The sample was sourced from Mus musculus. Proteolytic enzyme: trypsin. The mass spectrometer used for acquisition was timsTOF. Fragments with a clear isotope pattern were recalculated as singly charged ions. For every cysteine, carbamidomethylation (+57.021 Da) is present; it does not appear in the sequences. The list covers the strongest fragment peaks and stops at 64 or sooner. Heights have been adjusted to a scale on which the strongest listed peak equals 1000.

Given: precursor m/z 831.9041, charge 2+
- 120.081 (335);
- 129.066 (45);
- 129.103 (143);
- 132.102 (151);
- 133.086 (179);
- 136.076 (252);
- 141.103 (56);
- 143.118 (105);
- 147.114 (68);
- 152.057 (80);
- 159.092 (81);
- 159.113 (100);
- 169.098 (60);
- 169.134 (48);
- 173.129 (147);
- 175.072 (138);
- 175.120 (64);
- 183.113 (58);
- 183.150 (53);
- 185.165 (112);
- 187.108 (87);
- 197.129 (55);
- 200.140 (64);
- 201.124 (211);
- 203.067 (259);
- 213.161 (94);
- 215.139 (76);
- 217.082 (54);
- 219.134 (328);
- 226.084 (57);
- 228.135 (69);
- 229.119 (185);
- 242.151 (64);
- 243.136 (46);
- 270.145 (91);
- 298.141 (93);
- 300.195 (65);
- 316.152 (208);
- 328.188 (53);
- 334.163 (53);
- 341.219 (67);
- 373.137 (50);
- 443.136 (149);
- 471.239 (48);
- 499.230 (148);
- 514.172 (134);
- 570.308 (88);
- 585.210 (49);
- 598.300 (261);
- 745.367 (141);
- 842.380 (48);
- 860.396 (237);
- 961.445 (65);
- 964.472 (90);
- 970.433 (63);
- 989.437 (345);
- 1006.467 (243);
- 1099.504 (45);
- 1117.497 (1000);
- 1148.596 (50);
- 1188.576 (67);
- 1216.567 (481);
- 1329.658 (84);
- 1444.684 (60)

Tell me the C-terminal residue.
Leucine or isoleucine, L/I.

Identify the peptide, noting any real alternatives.
FVDHVFDEQVIDSL
Probability correct: 0.99
Alternatives: nothing close

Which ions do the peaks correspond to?
m/z 1117.497: b9
m/z 1216.567: b10
m/z 989.437: b8
m/z 120.081: immonium F
m/z 219.134: y2
m/z 598.300: b5
m/z 203.067: internal-DS
m/z 860.396: b7
m/z 201.124: y2-H2O
m/z 316.152: y3-H2O
m/z 229.119: internal-ID
m/z 132.102: y1
m/z 499.230: b4
m/z 745.367: b6
m/z 175.072: internal-DS-CO
m/z 185.165: internal-VI-CO
m/z 213.161: internal-VI
m/z 570.308: a5
m/z 1329.658: b11
m/z 228.135: internal-QV
m/z 341.219: internal-QVI
m/z 1188.576: a10
m/z 961.445: a8
m/z 200.140: internal-QV-CO
m/z 1444.684: b12
m/z 334.163: y3
m/z 328.188: internal-VID
m/z 373.137: internal-DEQ
m/z 471.239: a4
m/z 842.380: b7-H2O

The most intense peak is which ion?
The m/z 1117.497 peak is b9, meaning the first 9 residues (FVDHVFDEQ), charge 1+.

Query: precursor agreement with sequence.
The mass error is 0.0 ppm, as the calculated m/z is 831.9041.